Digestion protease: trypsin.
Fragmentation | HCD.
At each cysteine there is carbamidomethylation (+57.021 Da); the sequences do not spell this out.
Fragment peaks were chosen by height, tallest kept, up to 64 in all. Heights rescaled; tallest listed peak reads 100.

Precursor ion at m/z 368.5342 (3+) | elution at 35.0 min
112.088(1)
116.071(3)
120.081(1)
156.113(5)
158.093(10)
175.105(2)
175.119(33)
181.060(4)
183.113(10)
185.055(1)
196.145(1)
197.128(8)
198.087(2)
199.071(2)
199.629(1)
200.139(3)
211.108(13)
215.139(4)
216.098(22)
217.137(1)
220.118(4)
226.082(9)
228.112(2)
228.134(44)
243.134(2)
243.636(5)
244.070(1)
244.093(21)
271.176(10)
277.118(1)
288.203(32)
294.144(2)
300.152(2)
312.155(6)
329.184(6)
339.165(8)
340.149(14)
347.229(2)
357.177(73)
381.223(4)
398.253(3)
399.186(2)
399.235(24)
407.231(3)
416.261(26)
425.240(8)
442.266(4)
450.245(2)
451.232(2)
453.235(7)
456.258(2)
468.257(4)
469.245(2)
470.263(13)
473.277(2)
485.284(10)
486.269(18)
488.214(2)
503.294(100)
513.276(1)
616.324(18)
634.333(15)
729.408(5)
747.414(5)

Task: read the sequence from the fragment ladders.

The precursor ion (m/z 368.5342, charge 3+) has a neutral mass of 1102.581 Da.

Beginning at water plus a proton (19.018), read the y ions from the C-terminus:
y1 175.119: +156.101 = R
y2 288.203: +113.084 = L/I
y3 416.261: +128.058 = Q
y4 503.294: +87.033 = S
y5 634.333: +131.039 = M
y6 747.414: +113.081 = L/I
Beyond the last y ion, up to the whole peptide (MH+): 356.17 = a stretch of undetermined residues

b ladder, read from the N-terminal end, beginning with a proton (1.007):
b2 228.134: +227.127 = a gap that fits A + R, or L/I + N, or Q + V (order open)
b3 357.177: +129.043 = E
b4 470.263: +113.086 = L/I

These steps get as far as [227.127 Da]ELMSQLR, leaving the gaps open. Each L may be isoleucine.

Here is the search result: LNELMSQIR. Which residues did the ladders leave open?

Gap 227.127 -> LN (227.127)
Whole peptide: calculated 1102.580 Da, measured 1102.581.

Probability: 0.99
Identified fragments: y(1) 175.119; y(2) 288.203; y(3) 416.261; y(4) 503.294; y(5) 634.333; y(6) 747.414; b(2) 228.134; b(3) 357.177; b(4) 470.263; y(1)-NH3 158.093; y(2)-NH3 271.176; y(3)-H2O 398.253; y(3)-NH3 399.235; y(4)-H2O 485.284; y(4)-NH3 486.269; y(4)-NH3++ 243.636; y(5)-H2O 616.324; y(6)-H2O 729.408; b(2)-NH3 211.108; b(3)-H2O 339.165; b(3)-NH3 340.149; b(4)-NH3 453.235; a(2) 200.139; a(3) 329.184; a(4) 442.266; int. SQ-H2O 198.087; int. EL-CO 215.139; int. SQ 216.098; int. NE-H2O 226.082; int. EL 243.134; int. NE 244.093; int. NELM 488.214; R-NH3 immonium 112.088